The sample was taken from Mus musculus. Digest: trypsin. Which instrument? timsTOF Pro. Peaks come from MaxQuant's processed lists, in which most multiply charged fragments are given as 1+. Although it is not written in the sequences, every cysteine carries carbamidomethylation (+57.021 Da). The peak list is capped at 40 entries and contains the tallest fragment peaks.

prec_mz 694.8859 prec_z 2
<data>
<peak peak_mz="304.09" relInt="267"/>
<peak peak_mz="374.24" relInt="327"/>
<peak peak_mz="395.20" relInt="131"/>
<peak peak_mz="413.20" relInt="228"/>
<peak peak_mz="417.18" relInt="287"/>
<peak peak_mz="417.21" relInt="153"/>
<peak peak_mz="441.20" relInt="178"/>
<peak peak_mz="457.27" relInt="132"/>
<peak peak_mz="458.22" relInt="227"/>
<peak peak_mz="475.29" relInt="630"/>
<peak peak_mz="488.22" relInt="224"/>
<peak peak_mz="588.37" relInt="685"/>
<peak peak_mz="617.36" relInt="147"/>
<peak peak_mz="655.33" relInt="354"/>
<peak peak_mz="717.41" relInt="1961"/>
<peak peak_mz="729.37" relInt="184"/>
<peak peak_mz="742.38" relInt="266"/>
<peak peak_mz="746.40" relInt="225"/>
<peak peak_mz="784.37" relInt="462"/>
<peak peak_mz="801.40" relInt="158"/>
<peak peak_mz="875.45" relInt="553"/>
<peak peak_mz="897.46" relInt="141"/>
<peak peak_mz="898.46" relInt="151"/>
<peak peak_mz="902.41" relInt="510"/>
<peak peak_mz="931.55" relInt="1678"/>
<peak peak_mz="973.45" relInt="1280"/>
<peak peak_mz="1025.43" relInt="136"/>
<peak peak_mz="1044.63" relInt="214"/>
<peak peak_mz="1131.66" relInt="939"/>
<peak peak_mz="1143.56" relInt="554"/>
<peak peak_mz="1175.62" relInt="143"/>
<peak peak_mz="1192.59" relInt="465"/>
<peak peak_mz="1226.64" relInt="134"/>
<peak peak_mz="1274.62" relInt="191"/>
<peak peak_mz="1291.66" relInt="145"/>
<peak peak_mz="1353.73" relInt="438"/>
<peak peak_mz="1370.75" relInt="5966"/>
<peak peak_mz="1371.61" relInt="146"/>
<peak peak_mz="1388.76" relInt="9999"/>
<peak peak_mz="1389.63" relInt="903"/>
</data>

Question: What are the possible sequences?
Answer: QESIK[+86.0368]EITNLK - 90%

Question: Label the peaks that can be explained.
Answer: prec (1388.76); y6 (717.41); y7 (931.55); y9 (1131.66); y5 (588.37); y4 (475.29); b6-NH3 (784.37); b5-NH3 (655.33); y3 (374.24); b4 (458.22); y8 (1044.63); b4-NH3 (441.20); b6 (801.40); b7-NH3 iso1 (898.46); b7-NH3 (897.46); int(IK[+86.0368]E) (457.27)

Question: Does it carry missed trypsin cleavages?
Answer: No missed cleavages.

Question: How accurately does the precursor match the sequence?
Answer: The calculated m/z comes out at 694.8852, for an error of +1.0 ppm.

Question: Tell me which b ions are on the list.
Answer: b4 and b6.

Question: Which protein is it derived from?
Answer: Early endosome antigen 1 (Eea1, Q8BL66), residues 1152 to 1162.